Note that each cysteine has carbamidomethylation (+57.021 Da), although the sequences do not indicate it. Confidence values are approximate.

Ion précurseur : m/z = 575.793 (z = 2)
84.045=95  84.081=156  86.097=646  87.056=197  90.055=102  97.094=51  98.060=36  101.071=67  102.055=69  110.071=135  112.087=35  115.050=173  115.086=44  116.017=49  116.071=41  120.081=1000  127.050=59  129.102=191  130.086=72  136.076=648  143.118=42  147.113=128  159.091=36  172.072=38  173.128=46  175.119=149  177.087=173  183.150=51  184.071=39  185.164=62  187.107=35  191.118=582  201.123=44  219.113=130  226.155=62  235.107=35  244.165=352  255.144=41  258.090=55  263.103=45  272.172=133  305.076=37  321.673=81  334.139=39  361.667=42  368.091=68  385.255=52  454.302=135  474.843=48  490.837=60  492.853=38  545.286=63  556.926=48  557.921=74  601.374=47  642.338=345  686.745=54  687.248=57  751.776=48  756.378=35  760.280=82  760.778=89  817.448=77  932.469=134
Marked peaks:
- 147.113: y1 +K
- 244.165: y2 +P
- 454.302: y4 +PL
- 601.374: y5 +F
- 817.448: y7 +SE
- 932.469: y8 +D
- 219.113: b2 +AF
- 334.139: b3 +D
- 129.102: y1-H2O
- 130.086: y1-NH3
- 226.155: y2-H2O
- 191.118: a2
- 235.107: internal FD-CO
- 263.103: internal FD
- 84.045: imm E-H2O
- 84.081: imm K-NH3
- 86.097: imm L/I
- 102.055: imm E
- 120.081: imm F
Call: AFDSEFPLPK
Chance of being right: 0.99
Cleavages seen: 6 of 9

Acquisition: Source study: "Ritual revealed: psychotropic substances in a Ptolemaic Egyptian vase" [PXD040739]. The sample: material: archaeological vase residue (pulverized pottery); extract: SDS digest with trypsin (S-Trap). The digest was prepared with trypsin. MS/MS on Q Exactive Plus, fragmentation by HCD.